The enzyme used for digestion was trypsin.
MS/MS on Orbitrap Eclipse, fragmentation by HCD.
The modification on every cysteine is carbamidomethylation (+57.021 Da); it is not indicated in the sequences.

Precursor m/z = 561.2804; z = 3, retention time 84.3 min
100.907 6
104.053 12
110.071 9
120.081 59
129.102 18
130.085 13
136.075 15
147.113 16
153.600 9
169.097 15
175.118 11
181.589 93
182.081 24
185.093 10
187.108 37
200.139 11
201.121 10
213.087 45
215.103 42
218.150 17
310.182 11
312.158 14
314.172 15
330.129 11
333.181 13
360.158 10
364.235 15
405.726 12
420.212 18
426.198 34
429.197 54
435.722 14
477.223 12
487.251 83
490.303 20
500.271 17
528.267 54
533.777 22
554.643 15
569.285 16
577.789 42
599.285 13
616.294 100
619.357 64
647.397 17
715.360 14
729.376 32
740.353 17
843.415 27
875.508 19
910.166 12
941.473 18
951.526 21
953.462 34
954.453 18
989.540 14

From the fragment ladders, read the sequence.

With m/z 561.2804 and charge 3+, the precursor has a neutral mass of 1680.819 Da.

y series, reading in from the C-terminus, initial value water plus a proton (19.018):
y1 147.113: +128.095 = K
y2 218.150: +71.037 = A
y3 333.181: +115.031 = D
y5 487.251: +154.070 = a gap, perhaps G + P
y6 616.294: +129.043 = E
y7 729.376: +113.082 = L/I
y8 843.415: +114.039 = N
Beyond the last y ion, up to the whole peptide (MH+): 838.41 = a gap, left open

The b ions, taken from the N-terminus, build up from a proton (1.007):
b2 215.103: +214.096 = a gap, perhaps D + V
b3 314.172: +99.069 = V
b4 429.197: +115.025 = D
b5 528.267: +99.070 = V
b7 740.353: +212.086 = a gap, perhaps D + P
b9 953.462: +213.109 = a gap, perhaps G + R, or N + V

b 740.353 plus y 843.415 differs from the neutral mass plus two protons by 99.07 = V

Together the steps give (214.096 Da)VDV(212.086 Da)VNLE(154.070 Da)DAK, with each open stretch written as its mass. Any L could be I.

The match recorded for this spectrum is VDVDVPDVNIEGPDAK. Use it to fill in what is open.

VD accounts for the 214.096 gap (calc. 214.095).
PD accounts for the 212.086 gap (calc. 212.080).
GP accounts for the 154.070 gap (calc. 154.074).
Calculated mass 1680.821 Da; observed 1680.819 Da.

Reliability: 99%
Ions assigned:
* 129.102 = y1-H2O
* 130.085 = y1-NH3
* 147.113 = y1
* 185.093 = int. PD-CO
* 187.108 = a2
* 200.139 = y2-H2O
* 201.121 = y2-NH3
* 213.087 = int. PD
* 215.103 = b2
* 218.150 = y2
* 312.158 = int. DVP
* 314.172 = b3
* 330.129 = int. DVD
* 333.181 = y3
* 426.198 = int. PDVN
* 429.197 = b4
* 487.251 = y5
* 500.271 = a5
* 528.267 = b5
* 577.789 = y11²⁺
* 616.294 = y6
* 729.376 = y7
* 740.353 = b7
* 843.415 = y8
* 953.462 = b9